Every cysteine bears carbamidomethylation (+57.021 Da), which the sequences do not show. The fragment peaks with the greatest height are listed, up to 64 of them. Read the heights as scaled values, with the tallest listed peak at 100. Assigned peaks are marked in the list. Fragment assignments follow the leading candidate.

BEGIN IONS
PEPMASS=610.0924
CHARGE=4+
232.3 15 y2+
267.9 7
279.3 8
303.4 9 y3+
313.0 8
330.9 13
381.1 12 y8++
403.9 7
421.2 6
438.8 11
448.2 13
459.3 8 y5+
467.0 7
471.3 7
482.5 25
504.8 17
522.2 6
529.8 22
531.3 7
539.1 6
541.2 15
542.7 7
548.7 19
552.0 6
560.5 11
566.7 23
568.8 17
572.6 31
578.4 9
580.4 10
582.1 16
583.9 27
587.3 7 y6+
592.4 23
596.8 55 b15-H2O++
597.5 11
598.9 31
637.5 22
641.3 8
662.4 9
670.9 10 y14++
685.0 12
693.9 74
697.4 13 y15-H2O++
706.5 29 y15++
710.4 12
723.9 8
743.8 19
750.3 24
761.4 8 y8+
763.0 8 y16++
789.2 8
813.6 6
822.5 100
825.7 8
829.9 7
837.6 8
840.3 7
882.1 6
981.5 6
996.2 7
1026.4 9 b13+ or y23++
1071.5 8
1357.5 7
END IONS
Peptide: GATGVAGLAASGLALPAQVASSQGVAGR
Match probability: 0.90
Matched intensity: 19%
Bonds covered: 8 of 27
Precursor neutral mass: 2436.340 Da
Residues the ladder does not order: G1-G12, L15-A20, G24-V25, G27-R28

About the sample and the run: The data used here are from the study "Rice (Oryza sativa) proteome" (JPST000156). Organism: Oryza sativa. Enzymatic digestion was performed using trypsin. The instrument used was LTQ Orbitrap. Expect fragment mass errors of up to 0.5 m/z.